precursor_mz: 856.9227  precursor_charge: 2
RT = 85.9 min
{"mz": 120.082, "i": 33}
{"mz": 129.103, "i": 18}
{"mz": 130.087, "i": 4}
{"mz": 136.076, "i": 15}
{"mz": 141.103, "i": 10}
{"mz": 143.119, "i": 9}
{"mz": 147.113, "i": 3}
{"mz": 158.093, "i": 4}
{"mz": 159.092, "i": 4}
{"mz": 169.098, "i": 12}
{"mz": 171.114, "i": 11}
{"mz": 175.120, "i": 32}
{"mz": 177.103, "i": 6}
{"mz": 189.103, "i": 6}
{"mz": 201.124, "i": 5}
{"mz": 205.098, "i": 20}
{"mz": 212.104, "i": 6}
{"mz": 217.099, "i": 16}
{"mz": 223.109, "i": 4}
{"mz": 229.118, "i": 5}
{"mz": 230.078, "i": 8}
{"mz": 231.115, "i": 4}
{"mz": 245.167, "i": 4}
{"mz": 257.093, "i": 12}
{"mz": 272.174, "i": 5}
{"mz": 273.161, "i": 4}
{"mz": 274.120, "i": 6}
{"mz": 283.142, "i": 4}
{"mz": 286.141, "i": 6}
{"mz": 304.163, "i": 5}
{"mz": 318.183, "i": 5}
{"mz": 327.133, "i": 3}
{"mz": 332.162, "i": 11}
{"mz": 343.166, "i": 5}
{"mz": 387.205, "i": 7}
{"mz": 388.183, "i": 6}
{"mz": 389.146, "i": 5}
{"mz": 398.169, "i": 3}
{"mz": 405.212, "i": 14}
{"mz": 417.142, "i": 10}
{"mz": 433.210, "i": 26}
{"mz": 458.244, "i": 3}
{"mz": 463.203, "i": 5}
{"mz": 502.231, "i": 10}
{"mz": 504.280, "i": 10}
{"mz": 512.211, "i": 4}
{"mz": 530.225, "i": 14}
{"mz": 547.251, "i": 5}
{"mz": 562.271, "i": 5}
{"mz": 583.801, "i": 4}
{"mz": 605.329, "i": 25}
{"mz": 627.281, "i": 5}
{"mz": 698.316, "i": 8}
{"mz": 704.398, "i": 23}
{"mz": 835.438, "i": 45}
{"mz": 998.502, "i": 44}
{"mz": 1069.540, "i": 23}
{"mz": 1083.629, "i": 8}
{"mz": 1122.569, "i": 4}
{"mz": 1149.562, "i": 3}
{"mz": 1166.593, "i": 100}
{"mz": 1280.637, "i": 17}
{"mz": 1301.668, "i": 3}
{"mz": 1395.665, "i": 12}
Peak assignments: imm F = 120.082, imm Y = 136.076, internal PA-CO = 141.103, internal GL-CO = 143.119, y1-NH3 = 158.093, internal PA = 169.098, internal GL = 171.114, y1 = 175.120, a2 = 177.103, internal VT = 201.124, b2 = 205.098, internal NP = 212.104, internal LD = 229.118, internal DN = 230.078, internal MV = 231.115, internal NPA = 283.142, internal GLD = 286.141, y2 = 304.163, b3 = 318.183, internal DNP = 327.133, internal PAY = 332.162, internal LDN = 343.166, y3-H2O = 387.205, y3-NH3 = 388.183, internal DNPA = 398.169, y3 = 405.212, b4 = 433.210, internal PAYM = 463.203, y4 = 504.280, b5-NH3 = 530.225, b5 = 547.251, internal PAYMV = 562.271, y10(2+) = 583.801, y5 = 605.329, b6-NH3 = 627.281, b7-NH3 = 698.316, y6 = 704.398, y7 = 835.438, y8 = 998.502, y9 = 1069.540, y10-NH3 = 1149.562, y10 = 1166.593, y11 = 1280.637, y12 = 1395.665
Leading candidate: FGLDNPAYMVTVTER, confident, 99%
Mods: none; Molecular formula: C76H117N19O24S; Monoisotopic mass: 1711.8240 Da; Error: +4.0 ppm; Intensity explained: 82%; Cleavages seen: 13 of 14; Precursor neutral mass: 1711.831 Da

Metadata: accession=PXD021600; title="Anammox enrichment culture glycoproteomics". Species listed for the study: Candidatus Kuenenia stuttgartensis and Candidatus Brocadia sapporoensis. Sample details: material: enrichment culture biomass. Enzyme used for proteolysis: trypsin. MS2 spectra: HCD, acquired on Q Exactive.